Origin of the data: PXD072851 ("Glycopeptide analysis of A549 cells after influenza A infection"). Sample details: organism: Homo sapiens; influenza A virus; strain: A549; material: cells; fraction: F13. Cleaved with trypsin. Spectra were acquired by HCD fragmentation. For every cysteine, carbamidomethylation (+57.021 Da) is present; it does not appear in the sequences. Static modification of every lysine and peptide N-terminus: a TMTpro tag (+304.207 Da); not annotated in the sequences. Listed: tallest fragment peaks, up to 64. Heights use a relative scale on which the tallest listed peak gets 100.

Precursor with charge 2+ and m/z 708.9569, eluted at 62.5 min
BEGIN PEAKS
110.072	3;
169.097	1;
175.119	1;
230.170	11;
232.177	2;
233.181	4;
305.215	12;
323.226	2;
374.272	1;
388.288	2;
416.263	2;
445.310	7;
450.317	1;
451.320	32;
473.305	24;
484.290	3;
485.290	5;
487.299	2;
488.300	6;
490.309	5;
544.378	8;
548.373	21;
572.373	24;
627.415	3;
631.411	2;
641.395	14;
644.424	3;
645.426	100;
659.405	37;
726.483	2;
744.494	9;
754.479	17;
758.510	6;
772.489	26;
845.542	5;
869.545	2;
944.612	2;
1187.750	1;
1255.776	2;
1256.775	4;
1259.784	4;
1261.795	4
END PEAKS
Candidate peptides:
* PAVSLPPK (secure)
Mods: only the fixed ones; Chemical formula: C54[13C]14H115N11[15N]4O16; Calculated monoisotopic mass: 1415.8997 Da; Explained intensity: 83%; Backbone bonds with an ion: 6 of 7; Protein match: N-alpha-acetyltransferase 15, NatA auxiliary subunit (NAA15, Q9BXJ9); Location: 2-9; Protein's organism: Homo sapiens; Observed mass: 1415.899 Da; Residues the ladder does not order: P1-A2
Interpreted peaks: [(305.22, "tag ion"), (374.27, "a1"), (445.31, "a2"), (451.32, "y1"), (473.31, "b2"), (544.38, "a3"), (548.37, "y2"), (572.37, "b3"), (627.42, "y3-H2O"), (631.41, "a4"), (641.40, "b4-H2O"), (645.43, "y3"), (659.41, "b4"), (744.49, "a5"), (754.48, "b5-H2O"), (758.51, "y4"), (772.49, "b5"), (845.54, "y5"), (869.55, "b6"), (944.61, "y6")]